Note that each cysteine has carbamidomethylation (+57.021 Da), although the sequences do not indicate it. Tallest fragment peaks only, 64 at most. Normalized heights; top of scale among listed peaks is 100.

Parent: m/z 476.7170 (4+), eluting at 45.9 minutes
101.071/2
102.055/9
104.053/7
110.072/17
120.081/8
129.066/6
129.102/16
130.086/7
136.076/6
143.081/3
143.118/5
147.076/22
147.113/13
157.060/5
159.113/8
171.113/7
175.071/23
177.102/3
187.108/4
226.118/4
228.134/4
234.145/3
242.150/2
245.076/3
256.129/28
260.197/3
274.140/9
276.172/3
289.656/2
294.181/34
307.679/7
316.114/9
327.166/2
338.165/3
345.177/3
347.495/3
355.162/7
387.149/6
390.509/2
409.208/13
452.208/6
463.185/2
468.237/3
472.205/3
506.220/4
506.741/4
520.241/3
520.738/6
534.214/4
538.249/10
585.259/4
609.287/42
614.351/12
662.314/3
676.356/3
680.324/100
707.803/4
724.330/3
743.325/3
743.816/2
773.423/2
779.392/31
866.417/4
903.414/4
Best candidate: HRFEGFEHEMNANASK
Reliability: high, 90%
Formula: C81H118N26O26S
Mass error: -2.2 ppm
Matched intensity: 27%
Bonds covered: 7 of 15
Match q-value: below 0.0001
Source protein: Uncharacterized protein (DPMN_099617, A0A9D4LF77)
Location: 15-30
Neutral mass: 1902.839 Da
Order not shown by the fragments: H1-E7, M10-N11, N13-A14
Explained peaks:
y1 147.113
y2 234.145
b7 903.414
b7(2+) 452.208
b8(2+) 520.738
b8(3+) 347.495
b9(2+) 585.259
b9(3+) 390.509
b11(2+) 707.803
b11(3+) 472.205
b12(2+) 743.325
y1-H2O 129.102
y1-NH3 130.086
b5-H2O 609.287
internal EGFE 463.185
imm(E) 102.055
imm(M) 104.053
imm(H) 110.072
imm(F) 120.081

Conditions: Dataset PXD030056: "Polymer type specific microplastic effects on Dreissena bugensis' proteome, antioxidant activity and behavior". The sample originates from Dreissena rostriformis bugensis. Sample details: material: digestive gland. The proteins had been digested by trypsin. The mass spectrometer used for acquisition was Q Exactive HF-X.